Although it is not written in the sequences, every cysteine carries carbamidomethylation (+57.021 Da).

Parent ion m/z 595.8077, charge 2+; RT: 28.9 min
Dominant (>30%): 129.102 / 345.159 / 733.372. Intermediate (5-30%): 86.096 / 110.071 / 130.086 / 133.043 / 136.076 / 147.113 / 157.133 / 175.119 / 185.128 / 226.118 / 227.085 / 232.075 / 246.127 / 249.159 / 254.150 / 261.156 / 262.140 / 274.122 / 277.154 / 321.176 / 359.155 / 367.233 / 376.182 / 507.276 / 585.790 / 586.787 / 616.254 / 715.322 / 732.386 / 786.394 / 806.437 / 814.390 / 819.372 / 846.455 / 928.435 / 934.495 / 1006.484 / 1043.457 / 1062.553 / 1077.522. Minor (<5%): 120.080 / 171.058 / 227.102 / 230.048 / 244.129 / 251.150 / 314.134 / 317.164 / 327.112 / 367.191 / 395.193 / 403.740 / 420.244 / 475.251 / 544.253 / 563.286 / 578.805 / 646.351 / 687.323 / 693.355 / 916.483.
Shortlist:
1. IACIPQ(+0.98)SVSSK 0.95
Mods: deamidation on Q6
Mass error: -0.4 ppm
Intensity explained: 56%
Backbone bonds with an ion: 8 of 10
Observed mass: 1189.601 Da
Peak annotations: 86.096 [imm(L/I)], 129.102 [y_1-H2O], 130.086 [y_1-NH3], 133.043 [imm(C(cam))], 147.113 [y_1], 157.133 [a_2], 185.128 [b_2], 227.102 [int(PQ(+0.98))], 232.075 [int(AC)], 246.127 [int(CI-CO)], 274.122 [int(CI)], 314.134 [int(PQ(+0.98)S)], 317.164 [a_3], 321.176 [y_3], 345.159 [b_3], 367.191 [y_7++], 420.244 [y_4], 507.276 [y_5], 733.372 [y_7], 846.455 [y_8], 1006.484 [y_9], 1077.522 [y_10]

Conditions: Taxon: Prevotella intermedia ATCC 25611 = DSM 20706. Proteolysis was carried out with trypsin. Run on Orbitrap Fusion Lumos.